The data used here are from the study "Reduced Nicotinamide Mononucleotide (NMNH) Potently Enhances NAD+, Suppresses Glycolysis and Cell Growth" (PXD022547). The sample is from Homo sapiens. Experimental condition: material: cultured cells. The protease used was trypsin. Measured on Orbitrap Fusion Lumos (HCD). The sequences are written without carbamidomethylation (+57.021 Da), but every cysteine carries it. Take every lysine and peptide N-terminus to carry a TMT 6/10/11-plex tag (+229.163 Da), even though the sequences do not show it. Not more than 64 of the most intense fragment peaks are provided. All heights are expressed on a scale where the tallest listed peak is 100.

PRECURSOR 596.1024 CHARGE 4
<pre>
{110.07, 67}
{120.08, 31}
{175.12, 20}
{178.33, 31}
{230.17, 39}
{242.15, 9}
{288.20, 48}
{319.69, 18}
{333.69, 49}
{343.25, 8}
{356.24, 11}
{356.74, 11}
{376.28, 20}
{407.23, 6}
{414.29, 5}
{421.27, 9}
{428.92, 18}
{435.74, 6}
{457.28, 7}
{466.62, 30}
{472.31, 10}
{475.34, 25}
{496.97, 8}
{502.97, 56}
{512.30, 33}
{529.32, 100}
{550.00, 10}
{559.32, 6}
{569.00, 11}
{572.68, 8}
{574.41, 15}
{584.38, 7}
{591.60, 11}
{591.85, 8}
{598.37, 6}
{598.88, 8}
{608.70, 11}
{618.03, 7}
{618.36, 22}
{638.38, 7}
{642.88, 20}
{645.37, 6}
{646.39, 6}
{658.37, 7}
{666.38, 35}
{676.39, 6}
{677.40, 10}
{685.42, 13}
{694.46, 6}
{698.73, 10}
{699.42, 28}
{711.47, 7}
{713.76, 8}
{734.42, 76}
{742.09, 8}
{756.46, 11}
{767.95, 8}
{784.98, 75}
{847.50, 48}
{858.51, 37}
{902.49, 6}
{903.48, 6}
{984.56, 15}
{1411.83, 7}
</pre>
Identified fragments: 175.12 y1 +R, 288.20 y2 +I, 677.40 y5 +FIE, 734.42 y6 +G, 847.50 y7 +L, 984.56 y8 +H, 756.46 y11++ +GKL, 784.98 y12++ +G, 858.51 y13++ +F, 572.68 y13+++, 618.36 y14+++ +H, 343.25 b1 +L, 414.29 b2 +A, 529.32 b3 +D, 666.38 b4 +H, 333.69 b4++, 407.23 b5++ +F, 435.74 b6++ +G, 642.88 b8++ +GK, 428.92 b8+++, 699.42 b9++ +L, 466.62 b9+++, 767.95 b10++ +H, 512.30 b10+++, 550.00 b11+++ +L, 569.00 b12+++ +G, 618.03 b13+++ +F, 698.73 b15+++ +IE, 638.38 a4, 591.60 prec-H2O++++, 591.85 prec-NH3++++, 472.31 int GGK, 110.07 immonium H, 120.08 immonium F, 230.17 tag ion
Suggested sequence: LADHFGGKLHLGFIEIR
Confidence: 99%
Formula: C106[13C]8H179N27[15N]2O26 | Calculated monoisotopic mass: 2380.3785 Da | Error: +0.8 ppm | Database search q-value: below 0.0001 | Order not shown by the fragments: G7-K8, I14-E15